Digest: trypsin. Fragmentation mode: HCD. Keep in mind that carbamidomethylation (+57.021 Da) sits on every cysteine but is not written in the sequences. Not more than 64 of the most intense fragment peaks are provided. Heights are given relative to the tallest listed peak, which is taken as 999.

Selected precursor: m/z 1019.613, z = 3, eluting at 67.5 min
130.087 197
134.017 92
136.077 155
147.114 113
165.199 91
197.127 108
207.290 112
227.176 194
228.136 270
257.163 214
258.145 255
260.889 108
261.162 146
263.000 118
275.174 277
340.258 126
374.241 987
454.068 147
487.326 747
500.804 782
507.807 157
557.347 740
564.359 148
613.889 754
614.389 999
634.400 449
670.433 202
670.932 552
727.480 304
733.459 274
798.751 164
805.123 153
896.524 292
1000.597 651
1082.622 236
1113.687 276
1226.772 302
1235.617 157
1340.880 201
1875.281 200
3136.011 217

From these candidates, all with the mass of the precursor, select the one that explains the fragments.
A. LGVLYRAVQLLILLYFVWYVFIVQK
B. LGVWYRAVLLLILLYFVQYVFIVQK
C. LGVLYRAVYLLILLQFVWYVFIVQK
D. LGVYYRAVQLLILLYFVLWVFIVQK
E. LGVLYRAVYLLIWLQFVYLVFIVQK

Option A. b and y ion matches: 15 for A, 7 for B, 8 for C, 6 for D and 6 for E.

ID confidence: 99%
Matched peaks: 130.087 [y1-NH3]; 136.077 [Y immonium]; 147.114 [y1]; 227.176 [internal LL]; 228.136 [internal VQ]; 257.163 [y2-H2O]; 258.145 [y2-NH3]; 261.162 [internal FI]; 275.174 [y2]; 374.241 [y3]; 487.326 [y4]; 500.804 [b9^2+]; 557.347 [b10^2+]; 613.889 [b11^2+]; 614.389 [b11^2+ M+1]; 634.400 [y5]; 670.433 [b12^2+]; 733.459 [y6]; 896.524 [y7]; 1000.597 [b9]; 1082.622 [y8]; 1113.687 [b10]; 1226.772 [b11]